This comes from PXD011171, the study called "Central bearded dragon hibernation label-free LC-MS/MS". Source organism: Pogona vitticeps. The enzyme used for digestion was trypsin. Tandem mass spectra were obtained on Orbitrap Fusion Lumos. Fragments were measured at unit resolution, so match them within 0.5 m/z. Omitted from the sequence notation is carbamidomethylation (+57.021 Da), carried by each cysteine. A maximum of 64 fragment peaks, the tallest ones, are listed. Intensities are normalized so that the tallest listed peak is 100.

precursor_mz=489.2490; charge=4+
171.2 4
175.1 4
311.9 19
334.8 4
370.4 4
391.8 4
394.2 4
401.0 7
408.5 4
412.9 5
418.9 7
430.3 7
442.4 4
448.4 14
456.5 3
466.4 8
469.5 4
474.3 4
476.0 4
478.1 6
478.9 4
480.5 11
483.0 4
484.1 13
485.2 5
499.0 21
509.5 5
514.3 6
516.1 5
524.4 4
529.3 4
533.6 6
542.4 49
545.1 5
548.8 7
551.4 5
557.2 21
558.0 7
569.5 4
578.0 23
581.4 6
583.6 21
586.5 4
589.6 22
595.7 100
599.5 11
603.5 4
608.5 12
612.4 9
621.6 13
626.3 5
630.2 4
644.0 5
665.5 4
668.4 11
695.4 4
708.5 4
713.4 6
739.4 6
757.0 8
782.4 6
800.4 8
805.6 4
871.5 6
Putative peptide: GLDRPSSSASTASDYRKR
Confidence in the match: very high, 99%
Mods: none
Elemental formula: C79H132N28O30
Calculated monoisotopic mass: 1952.9664 Da
Precursor mass error: +0.2 ppm
Explained intensity: 48%
Backbone bonds with an ion: 10 of 17
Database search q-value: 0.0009
Protein match: Sorbin and SH3 domain-containing protein 2 isoform X1 (SORBS2, A0ABM5GIG9)
Position in protein: 751-768
Species: Pogona vitticeps
Measured neutral mass: 1952.967 Da
Order taken from the database: G1-L2, D3-R4, S10-T11, A12-D14, Y15-K17
Peak annotations:
  171.2 b2
  175.1 y1
  311.9 y4 2+
  448.4 y7 2+
  499.0 y8 2+ or y14-H2O 3+
  542.4 y9 2+
  578.0 y10 2+
  595.7 y16 3+
  612.4 y11-H2O 2+
  621.6 y11 2+
  626.3 b6
  695.4 b7-H2O
  708.5 y13 2+
  713.4 b7
  757.0 y14 2+
  800.4 b8
  871.5 b9